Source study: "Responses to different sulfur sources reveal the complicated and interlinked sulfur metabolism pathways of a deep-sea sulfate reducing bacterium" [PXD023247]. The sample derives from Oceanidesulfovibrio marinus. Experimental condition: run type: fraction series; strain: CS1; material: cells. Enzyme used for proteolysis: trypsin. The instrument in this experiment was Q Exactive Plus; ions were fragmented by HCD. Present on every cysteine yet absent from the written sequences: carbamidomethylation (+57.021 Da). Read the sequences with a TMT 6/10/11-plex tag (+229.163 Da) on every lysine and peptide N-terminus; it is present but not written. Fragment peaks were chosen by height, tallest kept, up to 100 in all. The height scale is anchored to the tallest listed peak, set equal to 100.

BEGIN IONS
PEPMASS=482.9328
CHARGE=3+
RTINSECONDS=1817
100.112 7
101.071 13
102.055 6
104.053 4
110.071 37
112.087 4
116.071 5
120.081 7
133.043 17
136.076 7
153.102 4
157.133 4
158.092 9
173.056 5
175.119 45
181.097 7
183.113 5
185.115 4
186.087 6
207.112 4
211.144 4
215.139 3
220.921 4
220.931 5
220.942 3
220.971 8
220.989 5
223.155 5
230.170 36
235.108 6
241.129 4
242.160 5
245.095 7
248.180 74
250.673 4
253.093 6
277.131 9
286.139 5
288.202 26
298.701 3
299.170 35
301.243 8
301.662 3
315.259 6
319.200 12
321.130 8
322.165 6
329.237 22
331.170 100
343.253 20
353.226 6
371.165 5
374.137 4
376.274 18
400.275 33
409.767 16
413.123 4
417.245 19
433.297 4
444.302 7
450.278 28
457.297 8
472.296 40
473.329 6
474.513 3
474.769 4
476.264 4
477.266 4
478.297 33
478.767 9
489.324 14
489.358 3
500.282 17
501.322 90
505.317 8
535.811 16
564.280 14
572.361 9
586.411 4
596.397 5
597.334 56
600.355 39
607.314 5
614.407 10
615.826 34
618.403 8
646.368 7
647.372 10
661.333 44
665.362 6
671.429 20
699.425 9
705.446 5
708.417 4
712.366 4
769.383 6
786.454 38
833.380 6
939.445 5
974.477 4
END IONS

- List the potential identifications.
  VATLGDPM[Oxidation]EIR
Assignment confidence: 99%

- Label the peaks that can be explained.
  [(331.17, "y5++"), (501.32, "b3"), (597.33, "y5-CH4SO"), (175.12, "y1"), (661.33, "y5"), (786.45, "b6"), (230.17, "cleaved tag"), (299.17, "y5-CH4SO++"), (400.28, "b2"), (288.20, "y2"), (329.24, "b1"), (671.43, "b5"), (417.25, "y3"), (500.28, "y4-CH4SO"), (564.28, "y4"), (614.41, "b4"), (158.09, "y1-NH3"), (301.24, "a1"), (102.06, "imm. E"), (833.38, "y7"), (473.33, "a3"), (769.38, "y7-CH4SO"), (322.17, "y5-H2O++"), (286.14, "internal LGD"), (596.40, "b4-H2O"), (112.09, "imm. R-NH3"), (374.14, "internal PM[Oxidation]E"), (104.05, "imm. M"), (712.37, "y6-CH4SO"), (586.41, "a4")]